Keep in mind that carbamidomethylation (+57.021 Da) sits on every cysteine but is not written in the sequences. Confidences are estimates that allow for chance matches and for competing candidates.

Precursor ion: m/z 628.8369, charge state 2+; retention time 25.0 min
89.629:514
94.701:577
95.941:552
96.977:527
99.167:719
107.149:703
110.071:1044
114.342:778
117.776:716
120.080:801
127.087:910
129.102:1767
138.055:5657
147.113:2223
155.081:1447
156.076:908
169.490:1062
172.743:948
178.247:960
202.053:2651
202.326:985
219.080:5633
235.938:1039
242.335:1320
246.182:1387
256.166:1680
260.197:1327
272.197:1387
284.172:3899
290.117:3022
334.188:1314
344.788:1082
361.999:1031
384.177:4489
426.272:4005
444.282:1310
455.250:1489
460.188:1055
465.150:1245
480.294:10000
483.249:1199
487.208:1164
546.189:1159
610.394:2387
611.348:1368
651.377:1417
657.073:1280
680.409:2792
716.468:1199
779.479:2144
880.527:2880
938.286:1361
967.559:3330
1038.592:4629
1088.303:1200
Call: AM[+15.9949]ASTVSIPVHK
Match confidence: tentative, 50%
Runners-up: AM[+15.9949]ASTVSLPVHK (tentative, 50%)
Leucine and isoleucine cannot be told apart here.
Measured neutral mass: 1255.659 Da
Peak labels, taking the likeliest candidate: Imm-H = 110.071 | y1-H2O = 129.102 | y1 = 147.113 | b2-CH4SO = 155.081 | b2 = 219.080 | y2 = 284.172 | b3 = 290.117 | internal PVH = 334.188 | b5-H2O = 460.188 | y4 = 480.294 | y6 = 680.409 | y7 = 779.479 | y8 = 880.527 | y9 = 967.559 | y10 = 1038.592

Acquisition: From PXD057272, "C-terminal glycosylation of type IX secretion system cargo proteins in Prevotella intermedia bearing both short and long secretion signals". Origin (species): Prevotella intermedia ATCC 25611 = DSM 20706. Recorded for this sample: strain: ATCC 25611; medium: brain-heart infusion and tryptic soy broth with hemin, vitamin K and cysteine; time: 24 h growth. enzyme=trypsin. Mass spectrometer: Orbitrap Fusion Lumos.